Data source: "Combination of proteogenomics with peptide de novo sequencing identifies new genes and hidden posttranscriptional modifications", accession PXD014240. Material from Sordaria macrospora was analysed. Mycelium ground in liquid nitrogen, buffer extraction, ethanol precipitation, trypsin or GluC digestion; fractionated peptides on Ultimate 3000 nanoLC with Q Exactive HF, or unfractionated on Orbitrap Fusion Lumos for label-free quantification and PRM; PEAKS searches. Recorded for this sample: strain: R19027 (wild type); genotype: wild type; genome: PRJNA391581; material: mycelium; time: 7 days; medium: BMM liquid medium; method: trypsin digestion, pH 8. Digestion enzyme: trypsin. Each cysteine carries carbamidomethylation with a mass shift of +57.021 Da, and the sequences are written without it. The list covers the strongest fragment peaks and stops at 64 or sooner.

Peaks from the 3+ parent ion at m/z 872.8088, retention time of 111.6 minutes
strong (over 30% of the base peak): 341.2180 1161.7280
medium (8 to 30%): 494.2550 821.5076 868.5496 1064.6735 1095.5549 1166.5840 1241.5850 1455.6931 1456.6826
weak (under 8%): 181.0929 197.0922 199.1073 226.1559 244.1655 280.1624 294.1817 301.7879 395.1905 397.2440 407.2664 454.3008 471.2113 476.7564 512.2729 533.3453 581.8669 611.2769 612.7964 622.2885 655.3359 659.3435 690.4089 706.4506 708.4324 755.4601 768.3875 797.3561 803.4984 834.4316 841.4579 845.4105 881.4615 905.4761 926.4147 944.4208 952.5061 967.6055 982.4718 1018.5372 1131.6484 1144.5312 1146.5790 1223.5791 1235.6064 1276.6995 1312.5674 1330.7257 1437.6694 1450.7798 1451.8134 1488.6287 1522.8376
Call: [+42.0106]-TAPTVFWHLASSDPPVISLTLPPK
Probability: 0.99
Modified residues: acetylation on the N-terminus
Cleavages seen: 14 of 23
Organism: Sordaria macrospora
Observed mass: 2615.405 Da
Residues whose order the peaks leave open: T1-V5, S11-D13, S18-T20, P23-K24
Explained peaks: y2 244.17 | y3 341.22 | y4 454.30 | y7 755.46 | y8 868.55 | y9 967.61 | y10 1064.67 | y11 1161.73 | b5 512.27 | b6 659.34 | b7 845.41 | b8 982.47 | b9 1095.55 | b10 1166.58 | b13 1455.69 | y2-H2O 226.16 | b2-H2O 197.09 | b4-H2O 395.19 | b5-H2O 494.26 | b11-H2O 1235.61 | b13-H2O 1437.67 | internal PT 199.11 | internal PPV 294.18 | internal PVIS 397.24 | internal PPVI 407.27 | internal FWH 471.21 | internal PTVFWH 768.39